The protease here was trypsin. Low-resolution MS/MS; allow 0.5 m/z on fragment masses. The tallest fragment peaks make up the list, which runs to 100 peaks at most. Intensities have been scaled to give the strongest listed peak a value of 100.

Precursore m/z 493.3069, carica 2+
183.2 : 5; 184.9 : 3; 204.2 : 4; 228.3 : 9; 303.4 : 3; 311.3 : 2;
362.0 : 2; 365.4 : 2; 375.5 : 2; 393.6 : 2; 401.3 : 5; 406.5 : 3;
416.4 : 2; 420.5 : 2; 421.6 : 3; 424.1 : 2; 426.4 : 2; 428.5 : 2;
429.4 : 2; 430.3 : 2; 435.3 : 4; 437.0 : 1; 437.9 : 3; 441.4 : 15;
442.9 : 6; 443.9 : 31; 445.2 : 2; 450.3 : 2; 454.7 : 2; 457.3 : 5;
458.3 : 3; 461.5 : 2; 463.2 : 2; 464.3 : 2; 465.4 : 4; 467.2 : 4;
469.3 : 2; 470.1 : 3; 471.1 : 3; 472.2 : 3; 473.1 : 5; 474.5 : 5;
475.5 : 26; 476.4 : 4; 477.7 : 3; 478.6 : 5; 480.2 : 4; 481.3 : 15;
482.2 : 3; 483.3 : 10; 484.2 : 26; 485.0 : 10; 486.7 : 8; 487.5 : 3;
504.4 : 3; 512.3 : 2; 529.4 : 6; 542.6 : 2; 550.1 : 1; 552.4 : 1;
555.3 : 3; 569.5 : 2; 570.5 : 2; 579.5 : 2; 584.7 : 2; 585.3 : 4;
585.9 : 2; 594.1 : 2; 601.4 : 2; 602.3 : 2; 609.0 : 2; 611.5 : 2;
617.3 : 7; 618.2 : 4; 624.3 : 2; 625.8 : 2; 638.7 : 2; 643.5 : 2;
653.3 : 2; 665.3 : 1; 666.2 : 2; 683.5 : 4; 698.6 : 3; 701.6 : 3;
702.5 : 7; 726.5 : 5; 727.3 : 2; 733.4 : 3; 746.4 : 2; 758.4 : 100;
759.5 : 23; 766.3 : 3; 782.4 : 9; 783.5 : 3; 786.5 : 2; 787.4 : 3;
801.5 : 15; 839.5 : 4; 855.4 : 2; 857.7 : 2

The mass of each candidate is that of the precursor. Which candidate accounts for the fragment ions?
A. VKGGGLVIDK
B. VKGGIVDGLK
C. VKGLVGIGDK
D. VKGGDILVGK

D, VKGGDILVGK.

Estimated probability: 99%
Peak identities:
* 204.2 = y2
* 228.3 = b2
* 303.4 = y3
* 416.4 = y4
* 443.9 = y9^2+
* 457.3 = b5
* 484.2 = precursor-18^2+
* 529.4 = y5
* 758.4 = y8
* 759.5 = y8 isotope
* 782.4 = b8
* 783.5 = b8 isotope
* 839.5 = b9